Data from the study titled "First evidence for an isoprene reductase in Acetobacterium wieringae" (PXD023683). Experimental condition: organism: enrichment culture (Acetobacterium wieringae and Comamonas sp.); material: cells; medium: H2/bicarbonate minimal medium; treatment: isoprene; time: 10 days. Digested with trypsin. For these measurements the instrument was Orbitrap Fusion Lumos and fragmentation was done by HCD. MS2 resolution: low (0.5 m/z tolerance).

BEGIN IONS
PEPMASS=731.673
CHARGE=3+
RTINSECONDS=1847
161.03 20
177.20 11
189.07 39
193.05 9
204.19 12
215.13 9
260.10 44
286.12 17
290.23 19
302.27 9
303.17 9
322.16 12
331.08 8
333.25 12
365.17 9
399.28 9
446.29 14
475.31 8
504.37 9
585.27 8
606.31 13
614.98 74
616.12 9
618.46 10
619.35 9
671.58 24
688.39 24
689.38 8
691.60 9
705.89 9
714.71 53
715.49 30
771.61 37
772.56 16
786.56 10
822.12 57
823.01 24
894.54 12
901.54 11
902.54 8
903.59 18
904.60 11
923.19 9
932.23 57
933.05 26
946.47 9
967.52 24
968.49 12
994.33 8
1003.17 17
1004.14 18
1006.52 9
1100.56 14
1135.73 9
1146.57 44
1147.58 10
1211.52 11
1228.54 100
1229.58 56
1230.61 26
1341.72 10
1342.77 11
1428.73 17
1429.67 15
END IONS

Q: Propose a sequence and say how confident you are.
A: GMAAGYTLSLPDDDRQHMSK - 99%

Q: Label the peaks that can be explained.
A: 1228.54 is y10+, 614.98 is y10++, 932.23 is y16++, 822.12 is y14++, 1229.58 is y10+ iso1, 714.71 is y12++, 260.10 is b3+, 189.07 is b2+, 771.61 is y13++, 671.58 is y11++, 967.52 is y17++, 161.03 is a2+, 903.59 is y15++, 1428.73 is y12+, 1003.17 is y18++, 1429.67 is y12+ iso1, 894.54 is y15-H2O++, 1211.52 is y10-NH3+, 901.54 is y7+, 786.56 is y6+, 1341.72 is y11+, 303.17 is a4+, 365.17 is y3+, 331.08 is b4+, 902.54 is y7+ iso1

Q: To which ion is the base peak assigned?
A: m/z 1228.54 corresponds to y10+, i.e. the last 10 residues (PDDDRQHMSK), charge 1+.